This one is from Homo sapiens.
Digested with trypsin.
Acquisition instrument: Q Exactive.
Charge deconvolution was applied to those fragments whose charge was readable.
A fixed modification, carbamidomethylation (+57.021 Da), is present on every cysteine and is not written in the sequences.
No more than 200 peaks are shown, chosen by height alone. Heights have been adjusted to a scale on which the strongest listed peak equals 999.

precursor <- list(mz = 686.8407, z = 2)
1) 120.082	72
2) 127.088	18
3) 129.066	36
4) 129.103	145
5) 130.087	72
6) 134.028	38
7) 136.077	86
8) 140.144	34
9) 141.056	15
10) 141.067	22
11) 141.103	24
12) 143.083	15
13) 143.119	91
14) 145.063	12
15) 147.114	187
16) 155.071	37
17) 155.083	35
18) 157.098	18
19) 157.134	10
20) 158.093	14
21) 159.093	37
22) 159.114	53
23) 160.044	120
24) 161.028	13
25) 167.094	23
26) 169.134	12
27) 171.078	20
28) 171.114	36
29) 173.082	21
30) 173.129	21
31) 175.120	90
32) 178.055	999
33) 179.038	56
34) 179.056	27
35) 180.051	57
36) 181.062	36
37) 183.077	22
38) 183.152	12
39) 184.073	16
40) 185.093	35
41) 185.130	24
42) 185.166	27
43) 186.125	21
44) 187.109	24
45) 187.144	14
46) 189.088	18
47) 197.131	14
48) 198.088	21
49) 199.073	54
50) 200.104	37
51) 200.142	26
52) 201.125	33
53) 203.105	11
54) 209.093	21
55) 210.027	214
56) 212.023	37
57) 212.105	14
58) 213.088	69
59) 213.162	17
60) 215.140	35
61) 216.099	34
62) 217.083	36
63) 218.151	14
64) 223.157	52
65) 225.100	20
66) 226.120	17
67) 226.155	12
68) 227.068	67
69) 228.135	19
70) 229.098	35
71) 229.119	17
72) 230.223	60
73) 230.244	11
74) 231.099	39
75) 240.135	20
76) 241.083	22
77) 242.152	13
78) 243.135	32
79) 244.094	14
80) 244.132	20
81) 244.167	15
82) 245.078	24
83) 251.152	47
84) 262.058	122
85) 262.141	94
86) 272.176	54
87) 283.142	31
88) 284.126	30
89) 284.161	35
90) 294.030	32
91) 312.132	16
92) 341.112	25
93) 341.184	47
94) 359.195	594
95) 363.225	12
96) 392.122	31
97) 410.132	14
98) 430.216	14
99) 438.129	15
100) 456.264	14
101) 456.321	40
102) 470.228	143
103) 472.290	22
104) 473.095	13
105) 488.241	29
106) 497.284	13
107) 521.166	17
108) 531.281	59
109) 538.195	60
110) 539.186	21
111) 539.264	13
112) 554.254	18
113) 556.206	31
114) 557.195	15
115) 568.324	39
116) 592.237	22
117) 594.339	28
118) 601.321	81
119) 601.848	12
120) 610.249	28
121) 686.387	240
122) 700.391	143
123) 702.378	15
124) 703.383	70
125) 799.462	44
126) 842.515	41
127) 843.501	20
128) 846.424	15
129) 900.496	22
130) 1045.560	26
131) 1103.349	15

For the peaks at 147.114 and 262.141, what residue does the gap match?
The residue mass of aspartate (D) is 115.027, which matches the gap of 115.027.

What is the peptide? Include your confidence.
EDNNTVVLEPDK (prob. 90%)

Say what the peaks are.
147.114 (y1), 262.141 (y2), 359.195 (y3), 488.241 (y4), 601.321 (y5), 700.391 (y6), 799.462 (y7), 245.078 (b2), 129.103 (y1-H2O), 130.087 (y1-NH3), 244.132 (y2-H2O), 341.184 (y3-H2O), 470.228 (y4-H2O), 227.068 (b2-H2O), 341.112 (b3-H2O), 556.206 (b5-H2O), 217.083 (a2)

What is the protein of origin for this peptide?
Nuclear receptor coactivator 7 (NCOA7, Q8NI08), residues 43 to 54.

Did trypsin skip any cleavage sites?
There are none.

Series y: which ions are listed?
y1, y2, y3, y4, y5, y6 and y7.

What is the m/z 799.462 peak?
m/z 799.462 is labelled y7, which refers to the last 7 residues (VVLEPDK), charge 1+.